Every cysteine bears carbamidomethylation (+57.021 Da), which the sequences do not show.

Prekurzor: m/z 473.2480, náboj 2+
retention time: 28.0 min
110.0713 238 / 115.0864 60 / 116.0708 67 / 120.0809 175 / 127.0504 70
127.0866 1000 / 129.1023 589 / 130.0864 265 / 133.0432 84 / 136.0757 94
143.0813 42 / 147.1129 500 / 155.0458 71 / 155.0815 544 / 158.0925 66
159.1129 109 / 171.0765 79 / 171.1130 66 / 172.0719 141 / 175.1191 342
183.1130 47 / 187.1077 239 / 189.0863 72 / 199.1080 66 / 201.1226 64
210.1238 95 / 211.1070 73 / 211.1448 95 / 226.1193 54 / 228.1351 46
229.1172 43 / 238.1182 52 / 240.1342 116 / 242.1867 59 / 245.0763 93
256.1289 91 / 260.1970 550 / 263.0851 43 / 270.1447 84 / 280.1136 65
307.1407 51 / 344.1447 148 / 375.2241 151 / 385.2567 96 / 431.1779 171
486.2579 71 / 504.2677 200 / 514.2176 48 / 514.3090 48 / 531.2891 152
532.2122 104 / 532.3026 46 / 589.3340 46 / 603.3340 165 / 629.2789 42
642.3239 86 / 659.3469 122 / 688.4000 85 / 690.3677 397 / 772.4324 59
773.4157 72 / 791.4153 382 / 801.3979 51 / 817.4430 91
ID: GPTSVEDIK - confident, 99%
Elemental formula: C40H68N10O16
Calculated mass: 944.4815 Da
Share of listed intensity explained: 66%
Bonds covered: 7 of 8
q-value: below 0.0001
Measured neutral mass: 944.481 Da
Order not fixed by the main ion series: G1-P2
Assignments:
110.0713 238 unassigned / 115.0864 60 unassigned / 116.0708 67 unassigned / 120.0809 175 unassigned / 127.0504 70 unassigned
127.0866 1000 a2+ / 129.1023 589 y1-H2O+ / 130.0864 265 y1-NH3+ / 133.0432 84 unassigned / 136.0757 94 unassigned
143.0813 42 unassigned / 147.1129 500 y1+ / 155.0458 71 unassigned / 155.0815 544 b2+ / 158.0925 66 unassigned
159.1129 109 int(SV-CO) / 171.0765 79 int(TS-H2O) / 171.1130 66 int(PT-CO) / 172.0719 141 unassigned / 175.1191 342 unassigned
183.1130 47 unassigned / 187.1077 239 int(SV) / 189.0863 72 int(TS) / 199.1080 66 int(PT) / 201.1226 64 int(VE-CO)
210.1238 95 unassigned / 211.1070 73 int(VE-H2O) / 211.1448 95 unassigned / 226.1193 54 unassigned / 228.1351 46 a3+
229.1172 43 int(VE) / 238.1182 52 b3-H2O+ / 240.1342 116 unassigned / 242.1867 59 y2-H2O+ / 245.0763 93 int(ED)
256.1289 91 b3+ / 260.1970 550 y2+ / 263.0851 43 unassigned / 270.1447 84 unassigned / 280.1136 65 unassigned
307.1407 51 unassigned / 344.1447 148 int(VED) / 375.2241 151 y3+ / 385.2567 96 unassigned / 431.1779 171 int(SVED)
486.2579 71 y4-H2O+ / 504.2677 200 y4+ / 514.2176 48 unassigned / 514.3090 48 unassigned / 531.2891 152 unassigned
532.2122 104 unassigned / 532.3026 46 unassigned / 589.3340 46 unassigned / 603.3340 165 y5+ / 629.2789 42 int(PTSVED)
642.3239 86 unassigned / 659.3469 122 unassigned / 688.4000 85 unassigned / 690.3677 397 y6+ / 772.4324 59 unassigned
773.4157 72 unassigned / 791.4153 382 y7+ / 801.3979 51 unassigned / 817.4430 91 unassigned

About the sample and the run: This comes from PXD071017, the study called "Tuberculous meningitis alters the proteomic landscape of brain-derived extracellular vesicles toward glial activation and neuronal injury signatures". Sample source (organism): Oryctolagus cuniculus. Recorded for this sample: material: brain-derived extracellular vesicles. The enzyme used for digestion was trypsin. Instrument | Orbitrap Exploris 240.